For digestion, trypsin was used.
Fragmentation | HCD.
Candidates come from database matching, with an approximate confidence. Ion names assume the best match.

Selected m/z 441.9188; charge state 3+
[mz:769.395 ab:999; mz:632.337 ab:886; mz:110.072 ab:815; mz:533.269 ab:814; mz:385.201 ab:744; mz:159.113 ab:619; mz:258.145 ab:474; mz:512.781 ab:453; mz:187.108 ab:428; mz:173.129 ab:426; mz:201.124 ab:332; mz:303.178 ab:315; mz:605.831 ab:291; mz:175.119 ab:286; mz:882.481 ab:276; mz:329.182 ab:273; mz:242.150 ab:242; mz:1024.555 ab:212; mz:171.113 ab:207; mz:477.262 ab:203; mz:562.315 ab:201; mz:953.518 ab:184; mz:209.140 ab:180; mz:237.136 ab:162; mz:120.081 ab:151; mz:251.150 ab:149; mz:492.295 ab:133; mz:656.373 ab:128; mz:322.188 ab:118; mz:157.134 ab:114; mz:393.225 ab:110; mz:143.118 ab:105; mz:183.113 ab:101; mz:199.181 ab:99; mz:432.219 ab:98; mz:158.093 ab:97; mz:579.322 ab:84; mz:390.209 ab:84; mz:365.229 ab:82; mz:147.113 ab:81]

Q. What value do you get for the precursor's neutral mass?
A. The expression (m/z − 1.00728) × 3 evaluates to 1322.735 Da.

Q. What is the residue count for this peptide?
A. 13 residues long.

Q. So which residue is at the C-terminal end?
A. Arginine, R.

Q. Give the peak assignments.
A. 769.395 is y7; 632.337 is y6; 110.072 is imm(H); 533.269 is y5; 385.201 is y7++; 159.113 is int. SV-CO; 258.145 is int. SVA; 512.781 is y10++; 187.108 is int. SV; 173.129 is a2; 201.124 is b2; 303.178 is y3; 605.831 is y12++; 175.119 is y1; 882.481 is y8; 329.182 is int. SVAA; 242.150 is int. VAA; 1024.555 is y10; 171.113 is int. VA; 477.262 is y9++; 562.315 is y11++; 953.518 is y9; 209.140 is int. HV-CO; 237.136 is int. HV; 251.150 is int. LH; 322.188 is int. ALH; 393.225 is int. AALH; 143.118 is int. VA-CO; 183.113 is b2-H2O; 432.219 is y4; 158.093 is y1-NH3

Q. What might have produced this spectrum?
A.
1. ISVAALHVTEGAR | 0.99

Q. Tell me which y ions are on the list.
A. y1, y3, y4, y5, y6, y7, y8, y9, y10, y11 and y12.

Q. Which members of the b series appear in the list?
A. b2.

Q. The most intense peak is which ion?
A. The peak at m/z 769.395 is y7: the last 7 residues (HVTEGAR), charge 1+.